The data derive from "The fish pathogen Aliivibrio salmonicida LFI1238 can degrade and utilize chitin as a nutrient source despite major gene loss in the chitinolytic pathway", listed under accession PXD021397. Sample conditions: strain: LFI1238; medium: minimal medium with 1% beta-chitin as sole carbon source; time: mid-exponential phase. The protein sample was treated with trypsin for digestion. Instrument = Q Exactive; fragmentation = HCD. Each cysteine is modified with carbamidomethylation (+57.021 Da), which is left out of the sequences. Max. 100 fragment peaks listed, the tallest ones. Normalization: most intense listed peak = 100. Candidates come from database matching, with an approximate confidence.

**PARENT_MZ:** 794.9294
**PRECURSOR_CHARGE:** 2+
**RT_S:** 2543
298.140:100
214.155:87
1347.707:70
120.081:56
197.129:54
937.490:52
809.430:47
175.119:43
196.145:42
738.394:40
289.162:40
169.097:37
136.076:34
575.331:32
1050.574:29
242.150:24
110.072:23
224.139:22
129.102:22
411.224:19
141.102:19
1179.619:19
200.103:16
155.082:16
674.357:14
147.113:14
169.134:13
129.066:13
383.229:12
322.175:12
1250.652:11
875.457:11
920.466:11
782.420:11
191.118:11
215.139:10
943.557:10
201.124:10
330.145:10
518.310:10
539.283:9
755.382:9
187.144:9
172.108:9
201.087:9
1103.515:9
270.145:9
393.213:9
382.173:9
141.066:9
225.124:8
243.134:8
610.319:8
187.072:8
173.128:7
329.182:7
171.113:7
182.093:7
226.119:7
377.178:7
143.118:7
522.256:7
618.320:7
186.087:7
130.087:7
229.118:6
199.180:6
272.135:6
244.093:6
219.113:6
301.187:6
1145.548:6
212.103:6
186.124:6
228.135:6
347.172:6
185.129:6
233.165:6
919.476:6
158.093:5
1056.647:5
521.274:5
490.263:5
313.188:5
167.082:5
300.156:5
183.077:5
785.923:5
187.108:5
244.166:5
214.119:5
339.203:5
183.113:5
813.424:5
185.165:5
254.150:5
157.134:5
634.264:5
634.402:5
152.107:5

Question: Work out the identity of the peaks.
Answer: 175.119 = y(1), 518.310 = y(4), 575.331 = y(5), 738.394 = y(6), 809.430 = y(7), 937.490 = y(8), 1050.574 = y(9), 1179.619 = y(10), 1250.652 = y(11), 1347.707 = y(12), 674.357 = y(12)^2, 242.150 = b(2), 339.203 = b(3), 539.283 = b(5), 158.093 = y(1)-NH3, 920.466 = y(8)-NH3, 224.139 = b(2)-H2O, 225.124 = b(2)-NH3, 322.175 = b(3)-NH3, 393.213 = b(4)-NH3, 521.274 = b(5)-H2O, 522.256 = b(5)-NH3, 214.155 = a(2), 785.923 = precursor-H2O^2, 141.102 = int. PA-CO, 155.082 = int. GP, 169.097 = int. PA, 172.108 = int. QA-CO, 183.077 = int. AE-H2O, 200.103 = int. QA, 201.087 = int. AE, 215.139 = int. EI-CO, 243.134 = int. EI, 298.140 = int. PAE, 313.188 = int. IQA, 411.224 = int. LPAE, 610.319 = int. PAEIQA, 120.081 = F immonium, 136.076 = Y immonium

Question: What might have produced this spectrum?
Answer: QLPAEIQAYGPFVR
Probability correct: 0.99